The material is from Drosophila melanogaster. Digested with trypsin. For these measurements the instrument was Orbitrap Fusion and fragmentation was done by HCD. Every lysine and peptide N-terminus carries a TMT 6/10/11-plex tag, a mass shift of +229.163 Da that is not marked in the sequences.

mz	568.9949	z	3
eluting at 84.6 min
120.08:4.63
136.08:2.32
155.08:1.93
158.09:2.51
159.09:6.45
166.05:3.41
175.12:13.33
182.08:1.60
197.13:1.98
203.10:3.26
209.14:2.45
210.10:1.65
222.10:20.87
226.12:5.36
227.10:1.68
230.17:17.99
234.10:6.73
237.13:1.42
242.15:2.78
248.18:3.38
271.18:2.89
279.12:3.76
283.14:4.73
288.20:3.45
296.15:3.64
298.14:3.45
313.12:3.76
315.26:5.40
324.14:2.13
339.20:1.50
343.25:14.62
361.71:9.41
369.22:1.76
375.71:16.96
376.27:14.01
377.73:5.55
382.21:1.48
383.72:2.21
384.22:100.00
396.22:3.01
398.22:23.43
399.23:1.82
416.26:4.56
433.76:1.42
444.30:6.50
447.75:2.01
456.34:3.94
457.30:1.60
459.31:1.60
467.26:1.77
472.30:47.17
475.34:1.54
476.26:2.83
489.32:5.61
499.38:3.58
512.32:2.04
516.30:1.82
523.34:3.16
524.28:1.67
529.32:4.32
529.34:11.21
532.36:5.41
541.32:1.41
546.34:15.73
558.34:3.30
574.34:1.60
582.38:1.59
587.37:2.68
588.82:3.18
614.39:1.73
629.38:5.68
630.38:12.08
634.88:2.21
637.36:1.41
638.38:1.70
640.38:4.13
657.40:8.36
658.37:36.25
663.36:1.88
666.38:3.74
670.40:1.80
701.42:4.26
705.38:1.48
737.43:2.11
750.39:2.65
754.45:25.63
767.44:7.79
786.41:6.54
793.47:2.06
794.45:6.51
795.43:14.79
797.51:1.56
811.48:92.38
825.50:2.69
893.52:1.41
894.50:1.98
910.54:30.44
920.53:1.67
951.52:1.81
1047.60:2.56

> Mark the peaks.
y1 = 175.12, y2 = 288.20, y3 = 416.26, y4 = 529.34, y5 = 657.40, y6 = 754.45, y6++ = 377.73, y7 = 811.48, y8 = 910.54, y9 = 1047.60, b1 = 343.25, b2 = 472.30, b3 = 658.37, b4 = 795.43, b4++ = 398.22, b5 = 894.50, b5++ = 447.75, b6 = 951.52, b6++ = 476.26, b8++ = 588.82, y1-NH3 = 158.09, y2-NH3 = 271.18, y3-NH3 = 399.23, y4-NH3 = 512.32, y6-NH3 = 737.43, y6-NH3++ = 369.22, y7-NH3 = 794.45, y8-NH3 = 893.52, b6-H2O++ = 467.26, a1 = 315.26, a2 = 444.30, a3 = 630.38, a4 = 767.44, internal GP = 155.08, internal HV-CO = 209.14, internal PQ = 226.12, internal HV = 237.13, internal QL = 242.15, internal GPQ = 283.14, internal WH-CO = 296.15, internal WH = 324.14, internal PQL = 339.20, internal VGPQ = 382.21, internal GPQL = 396.22, immonium W = 159.09, intact tag = 230.17

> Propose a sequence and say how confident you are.
LEWHVGPQLQLR, 99%

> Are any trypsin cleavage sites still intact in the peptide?
No, none.